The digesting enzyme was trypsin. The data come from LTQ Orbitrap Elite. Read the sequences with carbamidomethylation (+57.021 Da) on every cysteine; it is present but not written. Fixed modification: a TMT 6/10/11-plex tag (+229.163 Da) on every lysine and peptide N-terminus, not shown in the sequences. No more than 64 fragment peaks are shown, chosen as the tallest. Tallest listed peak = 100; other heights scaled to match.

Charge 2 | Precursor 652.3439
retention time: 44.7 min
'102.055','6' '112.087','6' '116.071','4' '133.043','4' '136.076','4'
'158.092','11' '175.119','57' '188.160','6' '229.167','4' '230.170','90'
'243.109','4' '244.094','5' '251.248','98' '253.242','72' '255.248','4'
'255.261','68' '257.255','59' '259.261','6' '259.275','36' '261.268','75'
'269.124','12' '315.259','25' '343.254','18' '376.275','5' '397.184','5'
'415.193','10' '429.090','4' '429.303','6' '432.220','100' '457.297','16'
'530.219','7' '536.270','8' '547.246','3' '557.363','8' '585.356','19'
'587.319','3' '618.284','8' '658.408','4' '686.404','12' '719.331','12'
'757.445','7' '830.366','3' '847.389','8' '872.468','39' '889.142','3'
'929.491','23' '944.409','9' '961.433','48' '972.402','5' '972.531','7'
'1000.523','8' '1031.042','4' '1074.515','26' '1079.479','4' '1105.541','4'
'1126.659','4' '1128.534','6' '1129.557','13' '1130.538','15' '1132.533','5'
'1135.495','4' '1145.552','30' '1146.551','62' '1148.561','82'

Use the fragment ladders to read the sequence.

Precursor record: m/z 652.3439 | charge 2+ | neutral mass 1302.673 Da.

From a start of water plus a proton (19.018), the y ions read from the C-terminal end:
y1 175.119: +156.101 = R
y ion 432.220: +257.101 = tentatively A + W, or C(+57.02) + P, or E + Q, order unknown
y ion 547.246: +115.026 = D
y ion 618.284: +71.038 = A
y ion 719.331: +101.047 = T
y ion 847.389: +128.058 = Q
y ion 961.433: +114.044 = N
From the end of the y ladder to the whole peptide (MH+): 342.25 = L/I with the terminal +229.16

b series, reading in from the N-terminus, initial value a proton (1.007):
b1 343.254: +342.247 = L/I with the terminal +229.16
b2 457.297: +114.043 = N
b3 585.356: +128.059 = Q
b4 686.404: +101.048 = T
b5 757.445: +71.041 = A
b6 872.468: +115.023 = D
b7 929.491: +57.023 = G
b8 1000.523: +71.032 = A
Going from the last b ion to the whole peptide (MH+ minus water): 285.15 = tentatively E + R, or V + W, order unknown

Given the precursor mass, the b ion at 1000.523 and the y ion at 175.119 break bonds that are 129.05 apart: E

Spectrum assigned to INQTADGAER (calc. 1302.673 Da). These steps cannot tell L from I.

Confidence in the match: 0.99
Ion assignments: 102.06: imm. E | 112.09: imm. R-NH3 | 158.09: y1-NH3 | 175.12: y1 | 230.17: tag ion | 244.09: internal ADG | 315.26: a1 | 343.25: b1 | 415.19: y4-NH3 | 429.30: a2 | 432.22: y4 | 457.30: b2 | 530.22: y5-NH3 | 547.25: y5 | 557.36: a3 | 585.36: b3 | 618.28: y6 | 658.41: a4 | 686.40: b4 | 719.33: y7 | 757.45: b5 | 830.37: y8-NH3 | 847.39: y8 | 872.47: b6 | 929.49: b7 | 944.41: y9-NH3 | 961.43: y9 | 972.53: a8 | 1000.52: b8